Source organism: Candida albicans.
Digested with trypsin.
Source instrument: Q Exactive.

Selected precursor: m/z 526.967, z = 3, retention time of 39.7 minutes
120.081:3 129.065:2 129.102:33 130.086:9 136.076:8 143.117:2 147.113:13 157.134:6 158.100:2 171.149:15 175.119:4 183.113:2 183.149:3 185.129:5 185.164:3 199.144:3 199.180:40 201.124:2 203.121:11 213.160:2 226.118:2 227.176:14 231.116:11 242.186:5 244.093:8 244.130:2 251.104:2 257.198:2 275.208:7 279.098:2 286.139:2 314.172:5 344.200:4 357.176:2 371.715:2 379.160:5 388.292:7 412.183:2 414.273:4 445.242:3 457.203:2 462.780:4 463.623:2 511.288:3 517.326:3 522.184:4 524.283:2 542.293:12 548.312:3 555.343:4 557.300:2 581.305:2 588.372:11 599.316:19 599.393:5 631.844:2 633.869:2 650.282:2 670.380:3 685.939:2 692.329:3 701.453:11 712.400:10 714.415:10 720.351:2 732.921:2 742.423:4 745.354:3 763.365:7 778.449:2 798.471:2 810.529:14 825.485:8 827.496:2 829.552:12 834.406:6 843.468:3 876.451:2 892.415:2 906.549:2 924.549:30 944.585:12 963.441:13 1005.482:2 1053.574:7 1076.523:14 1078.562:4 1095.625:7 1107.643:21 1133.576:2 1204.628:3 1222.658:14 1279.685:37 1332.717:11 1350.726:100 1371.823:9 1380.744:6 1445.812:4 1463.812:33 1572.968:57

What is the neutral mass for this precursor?
The neutral mass is 1577.879 Da, from (m/z − 1.00728) × 3.

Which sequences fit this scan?
VVDGLGNPIDGKGPIK, probability 99%

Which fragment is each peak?
y1 at 147.113 | y4 at 414.273 | y6 at 599.393 | y7 at 714.415 | y8 at 827.496 | y9 at 924.549 | y9^2 at 462.780 | y11 at 1095.625 | y11^2 at 548.312 | y14 at 1380.744 | b2 at 199.144 | b3 at 314.172 | b13 at 1222.658 | y1-H2O at 129.102 | y1-NH3 at 130.086 | y2-H2O at 242.186 | y9-H2O at 906.549 | y10-NH3^2 at 511.288 | b13-H2O at 1204.628 | a2 at 171.149
Looks chimeric with: ILAGDYDKLAELKK (3+), giving b2 at 227.176 | y2 at 275.208 | y3 at 388.292 | y5 at 588.372 | y6 at 701.453 | y7 at 829.552 | b8 at 876.451 | y8 at 944.585 | y9 at 1107.643 | y11 at 1279.685 | y12 at 1350.726 | y13 at 1463.812